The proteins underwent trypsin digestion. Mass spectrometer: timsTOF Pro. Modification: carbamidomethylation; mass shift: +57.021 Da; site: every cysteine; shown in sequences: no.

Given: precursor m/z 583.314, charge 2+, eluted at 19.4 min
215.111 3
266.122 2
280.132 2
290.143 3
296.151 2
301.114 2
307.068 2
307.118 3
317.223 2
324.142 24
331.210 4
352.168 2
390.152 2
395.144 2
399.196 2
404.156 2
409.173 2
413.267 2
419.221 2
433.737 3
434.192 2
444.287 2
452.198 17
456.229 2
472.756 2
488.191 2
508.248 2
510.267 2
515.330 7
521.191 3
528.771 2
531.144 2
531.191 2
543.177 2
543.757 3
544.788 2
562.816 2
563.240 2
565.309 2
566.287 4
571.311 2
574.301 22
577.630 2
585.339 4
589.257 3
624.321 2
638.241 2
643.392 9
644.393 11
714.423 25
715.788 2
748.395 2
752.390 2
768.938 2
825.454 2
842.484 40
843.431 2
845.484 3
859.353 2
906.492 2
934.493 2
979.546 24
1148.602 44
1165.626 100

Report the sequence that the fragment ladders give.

Precursor (2+) at m/z 583.314: neutral mass 1164.613 Da.

y series | from C-terminus | start H2O + H+ (19.018):
y ion 331.210: +312.192 = perhaps R + R
y ion 444.287: +113.077 = L/I
y ion 515.330: +71.043 = A
y ion 643.392: +128.062 = Q
y ion 714.423: +71.031 = A
y ion 842.484: +128.061 = Q
y ion 979.546: +137.062 = H
Interval from the last y ion to the full peptide (MH+): 186.07 = W

Here is the b series, read from the N-terminus and starting from a proton (1.007):
b2 324.142: +323.135 = a gap (could be H + W, in either order)
b3 452.198: +128.056 = Q
b ion 934.493: +482.295 = residues not identified by this step
From the last b ion to the whole peptide (MH+, less water): 213.12 = a gap (could be G + R, or N + V, in either order)

The complement of y 331.210 lies 99.08 from b 934.493: V

From these steps alone: WHQAQALV(213.12 Da). Each L may be isoleucine.

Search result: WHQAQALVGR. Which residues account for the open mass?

Gap 213.12 -> GR (213.123)
The whole peptide comes to 1164.615 Da, against 1164.613 measured.

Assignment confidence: almost certain, 99%
What each peak is:
  331.210 y3
  444.287 y4
  515.330 y5
  643.392 y6
  714.423 y7
  842.484 y8
  979.546 y9
  324.142 b2
  452.198 b3
  934.493 b8
  215.111 y2-NH3
  825.454 y8-NH3
  434.192 b3-H2O
  296.151 a2
  906.492 a8
  574.301 prec-H2O(2+)
  1165.626 prec
  399.196 QAQA internal